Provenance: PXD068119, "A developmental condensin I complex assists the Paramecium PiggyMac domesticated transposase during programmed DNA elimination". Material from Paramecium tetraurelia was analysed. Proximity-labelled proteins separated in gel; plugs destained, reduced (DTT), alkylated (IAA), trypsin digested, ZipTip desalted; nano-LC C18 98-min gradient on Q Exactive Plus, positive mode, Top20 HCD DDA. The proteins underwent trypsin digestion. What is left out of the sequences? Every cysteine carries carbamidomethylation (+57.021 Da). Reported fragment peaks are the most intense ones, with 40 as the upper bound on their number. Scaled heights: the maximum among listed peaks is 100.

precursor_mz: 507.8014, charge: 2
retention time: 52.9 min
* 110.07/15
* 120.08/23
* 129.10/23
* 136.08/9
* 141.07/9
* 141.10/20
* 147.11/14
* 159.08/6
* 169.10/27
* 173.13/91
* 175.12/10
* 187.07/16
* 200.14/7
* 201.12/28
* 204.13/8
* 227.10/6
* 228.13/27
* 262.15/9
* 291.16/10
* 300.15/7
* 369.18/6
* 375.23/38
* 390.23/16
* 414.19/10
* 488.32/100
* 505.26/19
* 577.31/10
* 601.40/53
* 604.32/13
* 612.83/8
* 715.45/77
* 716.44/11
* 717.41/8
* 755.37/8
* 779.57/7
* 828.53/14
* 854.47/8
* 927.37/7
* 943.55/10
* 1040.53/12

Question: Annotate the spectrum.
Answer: 488.32 = y4, 715.45 = y6, 601.40 = y5, 375.23 = y3, 228.13 = internal LN, 187.07 = b2, 828.53 = y7, 414.19 = b4, 943.55 = y8, 175.12 = y1, 262.15 = y2, 200.14 = internal LN-CO, 300.15 = b3, 159.08 = a2

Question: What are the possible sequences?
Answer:
  ADLNIIISR (99%)
Another precursor seems to contribute: SLPALGEHLVDVSGK, charge 3, m/z 507.95; its peaks: 147.11 = y1, 201.12 = b2, 204.13 = y2, 291.16 = y3, 390.23 = y4, 505.26 = y5, 854.47 = y8, 1040.53 = y10